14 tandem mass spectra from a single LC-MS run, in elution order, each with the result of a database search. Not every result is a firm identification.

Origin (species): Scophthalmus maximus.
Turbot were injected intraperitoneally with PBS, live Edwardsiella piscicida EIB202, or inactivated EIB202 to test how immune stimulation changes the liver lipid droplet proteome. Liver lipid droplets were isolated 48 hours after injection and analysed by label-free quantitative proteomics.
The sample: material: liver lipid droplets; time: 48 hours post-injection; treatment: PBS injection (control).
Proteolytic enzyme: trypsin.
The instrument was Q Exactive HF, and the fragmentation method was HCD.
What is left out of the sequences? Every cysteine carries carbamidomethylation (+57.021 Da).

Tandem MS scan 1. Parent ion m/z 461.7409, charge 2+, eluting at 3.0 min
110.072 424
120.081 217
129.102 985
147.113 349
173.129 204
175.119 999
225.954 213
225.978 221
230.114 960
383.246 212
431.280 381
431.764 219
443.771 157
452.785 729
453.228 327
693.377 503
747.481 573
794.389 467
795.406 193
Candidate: unassigned

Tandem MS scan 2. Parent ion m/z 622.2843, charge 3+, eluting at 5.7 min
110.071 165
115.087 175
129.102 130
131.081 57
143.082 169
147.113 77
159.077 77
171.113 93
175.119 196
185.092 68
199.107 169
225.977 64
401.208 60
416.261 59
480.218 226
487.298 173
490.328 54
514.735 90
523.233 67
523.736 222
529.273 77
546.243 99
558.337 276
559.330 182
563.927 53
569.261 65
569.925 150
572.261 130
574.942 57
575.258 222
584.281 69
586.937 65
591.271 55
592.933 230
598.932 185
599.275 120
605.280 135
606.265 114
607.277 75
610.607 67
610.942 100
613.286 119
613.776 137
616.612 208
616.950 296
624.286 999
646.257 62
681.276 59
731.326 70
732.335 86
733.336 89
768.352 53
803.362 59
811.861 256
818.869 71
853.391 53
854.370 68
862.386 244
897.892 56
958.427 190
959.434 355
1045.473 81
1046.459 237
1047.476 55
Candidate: unidentified

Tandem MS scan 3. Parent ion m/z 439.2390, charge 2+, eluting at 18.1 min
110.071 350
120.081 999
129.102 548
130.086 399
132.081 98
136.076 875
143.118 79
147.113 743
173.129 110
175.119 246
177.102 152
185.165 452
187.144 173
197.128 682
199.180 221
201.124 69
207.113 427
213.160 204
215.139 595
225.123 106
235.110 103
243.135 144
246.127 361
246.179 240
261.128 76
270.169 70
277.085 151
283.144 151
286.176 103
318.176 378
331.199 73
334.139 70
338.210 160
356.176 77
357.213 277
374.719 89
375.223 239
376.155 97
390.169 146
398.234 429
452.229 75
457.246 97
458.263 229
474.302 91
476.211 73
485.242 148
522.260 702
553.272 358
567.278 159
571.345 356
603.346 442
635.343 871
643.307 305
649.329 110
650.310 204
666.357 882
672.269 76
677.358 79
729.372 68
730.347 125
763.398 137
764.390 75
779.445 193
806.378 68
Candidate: ELLM(+15.99)EVK
Assignment confidence: 98%
Precursor mass error: +0.9 ppm
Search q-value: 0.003
Protein's organism: Scophthalmus maximus
Residues whose order the peaks leave open: none
Fragment ions: y5+ (635.343), y1+ (147.113), y4+ (522.260), a2+ (215.139), y1-H2O+ (129.102), y1-NH3+ (130.086), y5++ (318.176), y5-CH4SO+ (571.345), y3-H2O+ (357.213), y2+ (246.179), y3+ (375.223), y4-CH4SO+ (458.263), b3-H2O+ (338.210), b4-H2O+ (485.242), internal-LM(+15.99)E (390.169), b2+ (243.135), b2-H2O+ (225.123), y5-CH4SO++ (286.176), internal-M(+15.99)EV (376.155), y6++ (374.719)

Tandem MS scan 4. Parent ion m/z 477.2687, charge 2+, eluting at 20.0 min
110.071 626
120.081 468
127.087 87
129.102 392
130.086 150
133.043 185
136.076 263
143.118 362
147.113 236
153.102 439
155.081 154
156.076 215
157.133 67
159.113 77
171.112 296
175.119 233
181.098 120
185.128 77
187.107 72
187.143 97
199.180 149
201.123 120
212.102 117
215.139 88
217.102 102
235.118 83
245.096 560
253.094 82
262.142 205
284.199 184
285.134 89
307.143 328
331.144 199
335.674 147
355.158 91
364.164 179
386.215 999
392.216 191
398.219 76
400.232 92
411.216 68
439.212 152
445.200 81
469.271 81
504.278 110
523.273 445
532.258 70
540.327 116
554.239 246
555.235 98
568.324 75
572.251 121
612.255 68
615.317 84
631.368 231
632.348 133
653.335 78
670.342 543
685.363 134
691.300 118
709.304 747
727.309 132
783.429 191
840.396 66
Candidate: GLLFHPGGR
Assignment confidence: 80%
Fragment ions: y4+ (386.215), H immonium (110.071), y6+ (670.342), F immonium (120.081), y5+ (523.273), b2-H2O+ (153.102), a2+ (143.118), b2+ (171.112), y1+ (175.119), y5++ (262.142), y7++ (392.216), y7+ (783.429), b3+ (284.199), internal-PG (155.081), internal-FHPG (439.212), y6++ (335.674), internal-PGG (212.102), a5+ (540.327), internal-FH (285.134), internal-PG-CO (127.087), internal-HP (235.118), internal-LFH (398.219), b5+ (568.324)

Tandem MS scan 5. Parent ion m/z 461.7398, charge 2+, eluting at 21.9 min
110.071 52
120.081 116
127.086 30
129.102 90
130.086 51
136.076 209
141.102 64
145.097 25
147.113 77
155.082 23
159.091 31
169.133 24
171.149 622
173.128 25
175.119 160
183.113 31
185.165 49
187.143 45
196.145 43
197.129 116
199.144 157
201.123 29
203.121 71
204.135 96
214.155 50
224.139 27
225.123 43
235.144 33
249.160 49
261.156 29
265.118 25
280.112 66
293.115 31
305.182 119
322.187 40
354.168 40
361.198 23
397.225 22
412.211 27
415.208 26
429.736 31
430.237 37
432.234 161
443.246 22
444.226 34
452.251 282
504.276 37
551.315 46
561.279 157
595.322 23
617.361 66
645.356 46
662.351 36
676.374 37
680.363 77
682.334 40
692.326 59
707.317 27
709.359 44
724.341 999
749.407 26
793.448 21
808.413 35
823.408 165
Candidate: VVYEAWR
Assignment confidence: 90%
Precursor mass error: -6.3 ppm
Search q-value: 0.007
Residues whose order the peaks leave open: none
Fragment ions: y5+ (724.341), a2+ (171.149), Y immonium (136.076), y6+ (823.408), y3+ (432.234), y1+ (175.119), y4+ (561.279), b2+ (199.144), W immonium (159.091), internal-YE (293.115), y6++ (412.211), y5-NH3+ (707.317), y3-NH3+ (415.208), internal-YE-CO (265.118), y2+ (361.198)

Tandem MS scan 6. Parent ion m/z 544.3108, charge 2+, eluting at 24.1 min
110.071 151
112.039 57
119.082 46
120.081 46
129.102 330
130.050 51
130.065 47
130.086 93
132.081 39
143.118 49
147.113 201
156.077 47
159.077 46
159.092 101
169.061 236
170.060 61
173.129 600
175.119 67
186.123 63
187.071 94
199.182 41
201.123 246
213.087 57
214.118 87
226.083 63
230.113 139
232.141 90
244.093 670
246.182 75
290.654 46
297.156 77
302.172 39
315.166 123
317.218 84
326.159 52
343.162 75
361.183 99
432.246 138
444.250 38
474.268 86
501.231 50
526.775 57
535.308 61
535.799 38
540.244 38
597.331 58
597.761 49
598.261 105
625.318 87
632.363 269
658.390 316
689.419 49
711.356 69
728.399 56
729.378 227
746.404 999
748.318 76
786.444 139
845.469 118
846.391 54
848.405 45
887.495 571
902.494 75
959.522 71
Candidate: TVTQLALGER
Assignment confidence: 85%
Precursor mass error: +3.4 ppm
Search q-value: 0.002
Residues whose order the peaks leave open: T1-V2, L5-A6, G8-E9
Fragment ions: a2+ (173.129), y8+ (887.495), y6+ (658.390), b2+ (201.123), y7+ (786.444), y3+ (361.183), y4+ (474.268), y1+ (175.119), precursor-H2O++ (535.308), b3+ (302.172), precursor-NH3++ (535.799), y8++ (444.250)

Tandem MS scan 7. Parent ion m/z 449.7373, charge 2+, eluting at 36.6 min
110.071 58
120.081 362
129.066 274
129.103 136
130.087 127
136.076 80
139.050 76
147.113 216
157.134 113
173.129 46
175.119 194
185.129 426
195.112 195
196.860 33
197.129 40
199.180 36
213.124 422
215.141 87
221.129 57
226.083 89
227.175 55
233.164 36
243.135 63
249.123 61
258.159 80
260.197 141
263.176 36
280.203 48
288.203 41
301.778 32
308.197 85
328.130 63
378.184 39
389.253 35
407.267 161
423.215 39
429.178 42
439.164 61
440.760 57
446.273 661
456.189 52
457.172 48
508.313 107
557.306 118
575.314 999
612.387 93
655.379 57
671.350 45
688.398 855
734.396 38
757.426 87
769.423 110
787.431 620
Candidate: ENFTFLK
Assignment confidence: 95%
Precursor mass error: +0.5 ppm
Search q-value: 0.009
Residues whose order the peaks leave open: none
Fragment ions: F immonium (120.081), y1+ (147.113), y3+ (407.267), y2+ (260.197), y1-H2O+ (129.103), y1-NH3+ (130.087), y6+ (769.423), y4+ (508.313), b2-H2O+ (226.083), y5+ (655.379), y3-H2O+ (389.253)

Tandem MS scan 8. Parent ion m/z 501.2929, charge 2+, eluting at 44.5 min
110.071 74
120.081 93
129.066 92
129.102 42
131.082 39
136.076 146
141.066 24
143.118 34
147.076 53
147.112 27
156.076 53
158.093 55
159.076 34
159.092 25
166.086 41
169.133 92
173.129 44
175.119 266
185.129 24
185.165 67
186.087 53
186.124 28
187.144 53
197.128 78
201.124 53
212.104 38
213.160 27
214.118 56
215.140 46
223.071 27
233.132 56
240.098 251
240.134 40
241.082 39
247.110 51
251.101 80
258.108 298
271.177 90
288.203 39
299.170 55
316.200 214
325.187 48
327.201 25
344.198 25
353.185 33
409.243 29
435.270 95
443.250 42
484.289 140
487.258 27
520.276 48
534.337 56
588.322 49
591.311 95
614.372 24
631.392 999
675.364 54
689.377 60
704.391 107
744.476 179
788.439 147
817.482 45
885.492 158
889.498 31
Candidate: EQIPVFIR
Assignment confidence: 95%
Precursor mass error: +0.7 ppm
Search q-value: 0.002
Residues whose order the peaks leave open: E1-Q2
Fragment ions: y5+ (631.392), b2+ (258.108), y1+ (175.119), b2-H2O+ (240.098), y5++ (316.200), y6+ (744.476), y3+ (435.270), F immonium (120.081), internal-PV-CO (169.133), y2-NH3+ (271.177), internal-PV (197.128), y4+ (534.337), y1-NH3+ (158.093), y2+ (288.203), b2-NH3+ (241.082), b3-H2O+ (353.185), internal-PVF (344.198), y5-NH3+ (614.372)

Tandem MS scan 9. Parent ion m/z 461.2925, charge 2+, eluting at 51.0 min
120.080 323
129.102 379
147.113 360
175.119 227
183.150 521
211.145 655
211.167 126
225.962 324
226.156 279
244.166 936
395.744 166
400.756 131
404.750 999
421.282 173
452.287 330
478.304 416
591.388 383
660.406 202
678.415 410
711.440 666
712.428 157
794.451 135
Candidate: unknown

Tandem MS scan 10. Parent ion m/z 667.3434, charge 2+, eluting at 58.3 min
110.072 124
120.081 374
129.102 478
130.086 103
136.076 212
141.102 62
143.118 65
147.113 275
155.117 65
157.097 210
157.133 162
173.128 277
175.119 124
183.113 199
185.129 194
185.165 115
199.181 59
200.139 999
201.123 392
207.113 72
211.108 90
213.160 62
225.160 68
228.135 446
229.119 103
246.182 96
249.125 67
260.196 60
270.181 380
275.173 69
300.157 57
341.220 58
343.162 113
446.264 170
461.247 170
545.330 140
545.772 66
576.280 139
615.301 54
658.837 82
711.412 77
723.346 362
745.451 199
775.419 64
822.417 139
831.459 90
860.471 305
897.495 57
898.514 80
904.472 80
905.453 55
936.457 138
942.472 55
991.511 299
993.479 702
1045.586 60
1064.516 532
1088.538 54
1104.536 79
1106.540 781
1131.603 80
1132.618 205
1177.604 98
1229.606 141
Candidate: GVLAGNVFDWGAK
Assignment confidence: 90%
Precursor mass error: -7.8 ppm
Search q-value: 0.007
Residues whose order the peaks leave open: G1-V2, G11-A12
Fragment ions: y2-H2O+ (200.139), y9+ (993.479), y10+ (1064.516), a2+ (129.102), y2-NH3+ (201.123), b3+ (270.181), F immonium (120.081), y6+ (723.346), y1+ (147.113), b2+ (157.097), y4+ (461.247), y7+ (822.417), y5+ (576.280), y8+ (936.457), y1-NH3+ (130.086), y11+ (1177.604), precursor-NH3++ (658.837), y3+ (275.173), b4+ (341.220)
Another precursor seems to contribute: NLDMDSIVAEVK (2+), giving b2+ (228.135), y2+ (246.182), b3+ (343.162), y4+ (446.264), y5+ (545.330), y7+ (745.451), y8+ (860.471), y9+ (991.511), y10+ (1106.540)

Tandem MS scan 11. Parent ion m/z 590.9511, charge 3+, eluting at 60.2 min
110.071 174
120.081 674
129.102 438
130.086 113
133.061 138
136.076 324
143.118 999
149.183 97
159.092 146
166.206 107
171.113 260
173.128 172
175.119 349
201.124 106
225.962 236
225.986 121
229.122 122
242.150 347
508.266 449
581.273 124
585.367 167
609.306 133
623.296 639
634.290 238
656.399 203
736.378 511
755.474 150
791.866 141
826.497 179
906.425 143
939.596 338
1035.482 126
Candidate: GLEDKSEFELDFWR
Assignment confidence: 90%
Precursor mass error: +3.0 ppm
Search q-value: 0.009
Residues whose order the peaks leave open: G1-L2, E3-F8, F12-W13
Fragment ions: a2+ (143.118), F immonium (120.081), y4+ (623.296), y5+ (736.378), y3+ (508.266), y1+ (175.119), b2+ (171.113), W immonium (159.092), b8+ (906.425), y12-H2O++ (791.866), b9+ (1035.482)

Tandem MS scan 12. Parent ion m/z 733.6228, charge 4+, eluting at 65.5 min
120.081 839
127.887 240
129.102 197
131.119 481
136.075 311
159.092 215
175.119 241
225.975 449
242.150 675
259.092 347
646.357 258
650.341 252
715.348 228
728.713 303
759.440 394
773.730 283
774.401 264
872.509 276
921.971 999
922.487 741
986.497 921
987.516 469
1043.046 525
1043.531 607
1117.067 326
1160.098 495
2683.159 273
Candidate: LQEEISFLEGAENHPDHLILTLEQR
Assignment confidence: 90%
Precursor mass error: -5.2 ppm
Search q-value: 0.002
Residues whose order the peaks leave open: L1-Q2, E3-I5, S6-F7, G10-L18, T21-Q24
Fragment ions: y16++ (921.971), y17++ (986.497), F immonium (120.081), b2+ (242.150), y18++ (1043.046), y20++ (1160.098), y6+ (759.440), internal-EE (259.092), y20+++ (773.730), y7+ (872.509), y5+ (646.357), y1+ (175.119)

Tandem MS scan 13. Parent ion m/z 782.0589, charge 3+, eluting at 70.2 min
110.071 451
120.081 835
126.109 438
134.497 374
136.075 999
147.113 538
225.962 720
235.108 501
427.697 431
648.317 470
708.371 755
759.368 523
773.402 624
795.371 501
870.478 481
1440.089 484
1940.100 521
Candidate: unidentified

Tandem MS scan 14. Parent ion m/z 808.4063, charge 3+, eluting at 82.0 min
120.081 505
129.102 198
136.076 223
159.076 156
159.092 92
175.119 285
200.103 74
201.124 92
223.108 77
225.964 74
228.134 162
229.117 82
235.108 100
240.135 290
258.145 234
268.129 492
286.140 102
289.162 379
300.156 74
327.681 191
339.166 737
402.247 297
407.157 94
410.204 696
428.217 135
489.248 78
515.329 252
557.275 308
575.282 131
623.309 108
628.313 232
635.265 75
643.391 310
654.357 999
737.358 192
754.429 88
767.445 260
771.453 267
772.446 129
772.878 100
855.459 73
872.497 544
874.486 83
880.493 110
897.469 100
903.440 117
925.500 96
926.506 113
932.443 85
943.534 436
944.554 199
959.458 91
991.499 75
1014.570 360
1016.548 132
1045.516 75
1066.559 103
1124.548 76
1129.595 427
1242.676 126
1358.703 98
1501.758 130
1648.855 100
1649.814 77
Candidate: no reliable match